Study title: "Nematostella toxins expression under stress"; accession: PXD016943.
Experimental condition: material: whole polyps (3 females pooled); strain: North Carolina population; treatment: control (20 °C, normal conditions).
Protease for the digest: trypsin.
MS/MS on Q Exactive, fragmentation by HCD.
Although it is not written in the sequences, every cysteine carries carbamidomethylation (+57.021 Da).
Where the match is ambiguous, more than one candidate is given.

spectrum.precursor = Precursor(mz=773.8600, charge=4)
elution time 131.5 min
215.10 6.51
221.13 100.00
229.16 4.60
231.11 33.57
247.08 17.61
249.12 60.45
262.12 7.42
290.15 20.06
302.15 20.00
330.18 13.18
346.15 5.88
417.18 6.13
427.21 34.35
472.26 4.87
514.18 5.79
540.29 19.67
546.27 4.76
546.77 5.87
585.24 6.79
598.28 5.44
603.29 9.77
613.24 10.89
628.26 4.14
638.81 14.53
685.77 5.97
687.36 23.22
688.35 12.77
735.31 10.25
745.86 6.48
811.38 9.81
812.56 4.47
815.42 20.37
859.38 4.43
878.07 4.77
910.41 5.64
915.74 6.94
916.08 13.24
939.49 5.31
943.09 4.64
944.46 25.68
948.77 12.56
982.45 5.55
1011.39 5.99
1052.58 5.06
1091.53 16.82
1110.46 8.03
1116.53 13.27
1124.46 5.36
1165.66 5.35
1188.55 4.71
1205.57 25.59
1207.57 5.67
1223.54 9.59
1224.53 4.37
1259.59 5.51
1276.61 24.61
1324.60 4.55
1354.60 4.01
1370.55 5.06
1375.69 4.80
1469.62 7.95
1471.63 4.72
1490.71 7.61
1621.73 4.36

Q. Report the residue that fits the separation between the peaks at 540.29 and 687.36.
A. gap=147.07; residue=phenylalanine (F); residue mass=147.07

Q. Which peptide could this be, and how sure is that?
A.
* FTVDCTHPVEDGIMDVANFEQFLHDR (confidence 99%)

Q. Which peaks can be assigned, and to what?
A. a2+ 221.13, b2+ 249.12, y3+ 427.21, b2-H2O+ 231.11, y7+ 944.46, y9+ 1205.57, y10+ 1276.61, y5+ 687.36, y6+ 815.42, y2+ 290.15, y4+ 540.29, int. MD 247.08, y8+ 1091.53, y10++ 638.81, y19++ 1116.53, y23+++ M+1 916.08, b3-H2O+ 330.18, y24+++ 948.77, y13++ 811.38, y9++ 603.29, y12+ 1490.71, int. NF 262.12, y23+++ 915.74, int. VD 215.10, y12++ 745.86, int. DGIM 417.18, int. MDV 346.15, y8++ M+1 546.77, int. DCTH 514.18, y25+++ 982.45, y10-NH3+ 1259.59, y11+ 1375.69, y8++ 546.27, y9-NH3+ 1188.55, b23-H2O++ 1324.60, b15++ 859.38